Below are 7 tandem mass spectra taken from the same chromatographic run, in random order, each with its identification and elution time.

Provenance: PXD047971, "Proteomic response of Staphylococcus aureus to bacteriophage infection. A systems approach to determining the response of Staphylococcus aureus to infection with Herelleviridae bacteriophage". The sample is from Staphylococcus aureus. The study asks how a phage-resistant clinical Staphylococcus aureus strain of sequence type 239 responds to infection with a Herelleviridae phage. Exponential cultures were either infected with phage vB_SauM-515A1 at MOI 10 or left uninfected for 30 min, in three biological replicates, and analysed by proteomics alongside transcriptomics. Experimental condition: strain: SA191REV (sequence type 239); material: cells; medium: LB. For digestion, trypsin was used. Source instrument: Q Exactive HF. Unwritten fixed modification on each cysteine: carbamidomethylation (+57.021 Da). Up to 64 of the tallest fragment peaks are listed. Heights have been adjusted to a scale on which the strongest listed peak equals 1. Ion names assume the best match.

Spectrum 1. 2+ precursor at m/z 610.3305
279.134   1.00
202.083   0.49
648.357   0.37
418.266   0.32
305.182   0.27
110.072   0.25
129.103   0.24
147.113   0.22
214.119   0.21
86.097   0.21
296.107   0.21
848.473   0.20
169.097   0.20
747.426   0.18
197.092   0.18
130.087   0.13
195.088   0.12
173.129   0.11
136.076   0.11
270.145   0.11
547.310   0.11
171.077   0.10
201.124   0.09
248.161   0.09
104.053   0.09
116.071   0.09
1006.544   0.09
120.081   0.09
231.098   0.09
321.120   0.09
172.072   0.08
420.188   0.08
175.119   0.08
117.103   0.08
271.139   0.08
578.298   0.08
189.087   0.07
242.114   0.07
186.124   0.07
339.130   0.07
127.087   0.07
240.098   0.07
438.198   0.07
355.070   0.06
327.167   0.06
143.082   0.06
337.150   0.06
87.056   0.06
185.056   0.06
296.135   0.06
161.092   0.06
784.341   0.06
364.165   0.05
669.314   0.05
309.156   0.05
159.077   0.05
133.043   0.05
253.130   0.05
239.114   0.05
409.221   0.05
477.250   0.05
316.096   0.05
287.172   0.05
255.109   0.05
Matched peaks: L/I immonium 86.097, N immonium 87.056, y1-H2O 129.103, y1-NH3 130.087, y1 147.113, a2 186.124, b2-NH3 197.092, b2 214.119, y2 248.161, b3-H2O 253.130, b3 271.139, y3-H2O 287.172, y3 305.182, y4 418.266, y5 547.310, y6 648.357, y7 747.426, y8 848.473, y10 1006.544
Top candidate: VNGTTVTELGTK
How sure: near certain
Could also be: none
RT: 50.1 min

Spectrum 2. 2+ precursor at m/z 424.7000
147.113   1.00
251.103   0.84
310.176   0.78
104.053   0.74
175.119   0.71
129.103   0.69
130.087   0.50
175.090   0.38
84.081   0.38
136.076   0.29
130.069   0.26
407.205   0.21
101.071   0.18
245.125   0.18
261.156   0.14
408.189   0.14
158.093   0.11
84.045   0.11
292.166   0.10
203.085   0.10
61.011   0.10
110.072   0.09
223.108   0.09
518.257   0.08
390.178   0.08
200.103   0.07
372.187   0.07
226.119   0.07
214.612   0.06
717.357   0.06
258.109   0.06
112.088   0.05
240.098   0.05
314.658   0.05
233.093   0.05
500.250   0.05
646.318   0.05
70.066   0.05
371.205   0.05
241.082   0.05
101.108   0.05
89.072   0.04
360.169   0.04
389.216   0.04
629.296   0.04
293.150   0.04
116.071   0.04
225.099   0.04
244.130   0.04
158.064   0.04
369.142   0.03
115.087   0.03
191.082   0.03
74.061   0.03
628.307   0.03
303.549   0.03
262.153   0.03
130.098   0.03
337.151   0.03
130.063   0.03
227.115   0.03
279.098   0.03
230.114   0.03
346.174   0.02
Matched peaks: E-H2O immonium 84.045, K-NH3 immonium 84.081, Q immonium 101.071, K immonium 101.108, M immonium 104.053, y1-H2O 129.103, y1-NH3 130.087, y1 147.113, a2 175.090, b2 203.085, y2-NH3 244.130, y2 261.156, y5-H2O 2+ 314.658, y3-H2O 371.205, y3-NH3 372.187, y3 389.216, y4-H2O 500.250, y4 518.257, y5-H2O 628.307, y5-NH3 629.296, y5 646.318, y6 717.357
Top candidate: MAQEQNK
How sure: near certain
Could also be: none
RT: 23.9 min

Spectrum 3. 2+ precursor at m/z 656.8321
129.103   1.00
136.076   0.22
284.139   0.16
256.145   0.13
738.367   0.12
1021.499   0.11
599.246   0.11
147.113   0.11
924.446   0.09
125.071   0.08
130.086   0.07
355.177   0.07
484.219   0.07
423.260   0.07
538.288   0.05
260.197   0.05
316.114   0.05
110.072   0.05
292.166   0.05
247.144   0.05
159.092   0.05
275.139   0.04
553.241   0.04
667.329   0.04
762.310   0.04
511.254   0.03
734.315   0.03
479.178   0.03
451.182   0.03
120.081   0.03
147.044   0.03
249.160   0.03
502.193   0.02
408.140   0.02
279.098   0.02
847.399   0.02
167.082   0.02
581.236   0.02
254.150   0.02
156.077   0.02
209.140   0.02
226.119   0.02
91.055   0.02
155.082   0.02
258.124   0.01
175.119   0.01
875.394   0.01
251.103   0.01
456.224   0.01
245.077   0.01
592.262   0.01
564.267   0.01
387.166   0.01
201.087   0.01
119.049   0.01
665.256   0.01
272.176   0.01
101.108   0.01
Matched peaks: K immonium 101.108, y1-H2O 129.103, y1-NH3 130.086, Y immonium 136.076, y1 147.113, W immonium 159.092, y2 260.197, b2-NH3 275.139, b2 292.166, int(AED) 316.114, int(PWA) 355.177, int(WAE) 387.166, int(EDY) 408.140, y3 423.260, int(AEDY) 479.178, int(PWAE) 484.219, int(WAED) 502.193, y8 2+ 511.254, y4 538.288, int(PWAED) 599.246, y5 667.329, y6 738.367, int(PWAEDY) 762.310, y7 924.446, y8 1021.499
Top candidate: YKPWAEDYLK
How sure: near certain
Could also be: none
RT: 67.2 min

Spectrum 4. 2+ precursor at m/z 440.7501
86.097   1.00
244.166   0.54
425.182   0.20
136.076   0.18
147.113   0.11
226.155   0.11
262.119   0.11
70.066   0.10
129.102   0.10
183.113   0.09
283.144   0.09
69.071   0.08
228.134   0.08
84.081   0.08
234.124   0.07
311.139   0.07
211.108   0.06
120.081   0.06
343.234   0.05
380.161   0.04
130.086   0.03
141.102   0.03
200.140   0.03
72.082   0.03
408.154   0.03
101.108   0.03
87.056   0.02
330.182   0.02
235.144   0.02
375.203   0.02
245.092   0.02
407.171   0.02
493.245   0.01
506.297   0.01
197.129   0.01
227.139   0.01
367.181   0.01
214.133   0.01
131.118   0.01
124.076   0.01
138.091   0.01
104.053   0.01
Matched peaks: P immonium 70.066, V immonium 72.082, K-NH3 immonium 84.081, L/I immonium 86.097, N immonium 87.056, K immonium 101.108, F immonium 120.081, y1-H2O 129.102, y1-NH3 130.086, Y immonium 136.076, y1 147.113, int(VP) 197.129, a2 200.140, b2-NH3 211.108, y2-H2O 226.155, y2-NH3 227.139, b2 228.134, int(NF-CO) 234.124, y2 244.166, int(NF) 262.119, int(FY-CO) 283.144, int(FY) 311.139, y3 343.234, b3 375.203, int(NFY) 425.182, y4 506.297
Top candidate: INFYVPK
How sure: near certain
Could also be: none
RT: 68.4 min

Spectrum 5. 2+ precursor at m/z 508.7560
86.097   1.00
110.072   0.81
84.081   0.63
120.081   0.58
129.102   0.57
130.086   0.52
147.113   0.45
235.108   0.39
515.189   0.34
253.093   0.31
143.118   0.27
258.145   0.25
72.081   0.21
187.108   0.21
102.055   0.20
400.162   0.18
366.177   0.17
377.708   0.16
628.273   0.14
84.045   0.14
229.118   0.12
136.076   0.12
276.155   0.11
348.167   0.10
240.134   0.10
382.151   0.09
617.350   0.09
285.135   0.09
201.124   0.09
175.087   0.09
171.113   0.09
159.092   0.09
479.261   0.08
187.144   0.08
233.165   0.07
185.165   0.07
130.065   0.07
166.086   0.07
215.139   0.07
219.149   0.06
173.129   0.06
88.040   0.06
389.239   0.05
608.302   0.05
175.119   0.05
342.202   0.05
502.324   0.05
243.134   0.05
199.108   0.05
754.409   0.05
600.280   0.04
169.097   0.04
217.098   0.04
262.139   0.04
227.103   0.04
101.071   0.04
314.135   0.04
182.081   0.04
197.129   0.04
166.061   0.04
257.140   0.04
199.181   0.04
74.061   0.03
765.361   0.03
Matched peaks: E-H2O immonium 84.045, K-NH3 immonium 84.081, L/I immonium 86.097, a1 88.040, E immonium 102.055, H immonium 110.072, F immonium 120.081, y1-H2O 129.102, y1-NH3 130.086, y1 147.113, int(DL-CO) 201.124, int(LE-CO) 215.139, int(DL) 229.118, a2 235.108, int(LE) 243.134, int(HD) 253.093, int(FH-CO) 257.140, y2-H2O 258.145, y2 276.155, int(FH) 285.135, int(DLL) 342.202, int(HDL) 366.177, y6 2+ 377.708, b3-H2O 382.151, y3 389.239, b3 400.162, int(HDLL) 479.261, y4 502.324, b4 515.189, a5 600.280, y5 617.350, b5 628.273, y6 754.409
Top candidate: DFHDLLEK
How sure: near certain
Could also be: none
RT: 67.2 min

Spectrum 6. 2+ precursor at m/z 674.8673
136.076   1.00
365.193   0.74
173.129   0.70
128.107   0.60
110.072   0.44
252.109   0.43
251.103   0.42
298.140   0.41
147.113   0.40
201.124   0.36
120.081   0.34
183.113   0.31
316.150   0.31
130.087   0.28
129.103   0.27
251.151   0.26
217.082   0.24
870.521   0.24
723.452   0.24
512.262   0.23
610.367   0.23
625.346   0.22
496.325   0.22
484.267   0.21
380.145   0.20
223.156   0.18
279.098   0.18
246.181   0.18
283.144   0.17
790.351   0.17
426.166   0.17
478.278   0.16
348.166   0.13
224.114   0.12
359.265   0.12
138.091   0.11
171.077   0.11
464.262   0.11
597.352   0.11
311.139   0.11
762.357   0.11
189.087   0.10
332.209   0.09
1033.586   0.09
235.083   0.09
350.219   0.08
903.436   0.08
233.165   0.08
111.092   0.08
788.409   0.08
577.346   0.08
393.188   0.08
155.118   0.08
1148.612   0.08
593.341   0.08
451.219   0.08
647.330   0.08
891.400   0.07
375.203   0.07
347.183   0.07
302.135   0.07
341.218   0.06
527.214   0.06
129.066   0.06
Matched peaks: H immonium 110.072, F immonium 120.081, y1-H2O 129.103, y1-NH3 130.087, Y immonium 136.076, y1 147.113, a2 173.129, b2-H2O 183.113, int(TD-CO) 189.087, b2 201.124, int(TD) 217.082, int(HI-CO) 223.156, int(NH-CO) 224.114, y2 246.181, int(DY-CO) 251.103, int(HI) 251.151, int(NH) 252.109, int(DY) 279.098, int(YF-CO) 283.144, b3-H2O 298.140, int(YF) 311.139, b3 316.150, int(HIV) 350.219, y3 359.265, int(INH) 365.193, int(FIN) 375.203, int(TDY) 380.145, int(DYF) 426.166, int(NHIV) 464.262, int(INHI) 478.278, y4 496.325, int(FINH) 512.262, int(TDYF) 527.214, y5-NH3 593.341, y5 610.367, y6 723.452, y7 870.521, y8 1033.586, y9 1148.612
Top candidate: VTDYFINHIVK
How sure: near certain
Could also be: none
RT: 72.5 min

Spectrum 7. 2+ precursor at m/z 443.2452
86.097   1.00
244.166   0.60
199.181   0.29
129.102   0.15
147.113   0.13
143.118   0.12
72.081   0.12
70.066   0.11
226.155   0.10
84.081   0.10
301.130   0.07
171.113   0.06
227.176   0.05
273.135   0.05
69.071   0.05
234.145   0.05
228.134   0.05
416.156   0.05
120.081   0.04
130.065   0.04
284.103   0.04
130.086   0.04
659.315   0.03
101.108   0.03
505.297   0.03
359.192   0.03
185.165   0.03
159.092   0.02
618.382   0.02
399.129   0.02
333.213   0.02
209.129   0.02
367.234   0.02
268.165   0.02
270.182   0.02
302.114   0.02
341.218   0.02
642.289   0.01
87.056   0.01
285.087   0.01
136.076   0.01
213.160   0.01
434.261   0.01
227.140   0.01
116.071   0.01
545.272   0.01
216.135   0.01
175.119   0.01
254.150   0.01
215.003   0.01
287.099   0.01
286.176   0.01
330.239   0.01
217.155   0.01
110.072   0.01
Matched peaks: P immonium 70.066, K-NH3 immonium 84.081, L/I immonium 86.097, N immonium 87.056, K immonium 101.108, y1-H2O 129.102, y1-NH3 130.086, y1 147.113, W immonium 159.092, a2 199.181, y2-H2O 226.155, y2-NH3 227.140, b2 227.176, int(IN) 228.134, y2 244.166, int(NW-CO) 273.135, int(NW) 301.130, int(WD) 302.114, b3 341.218, y3 359.192, int(NWD) 416.156, y4 545.272, y5-NH3 642.289, y5 659.315
Top candidate: IINWDPK
How sure: near certain
Could also be: none
RT: 61.6 min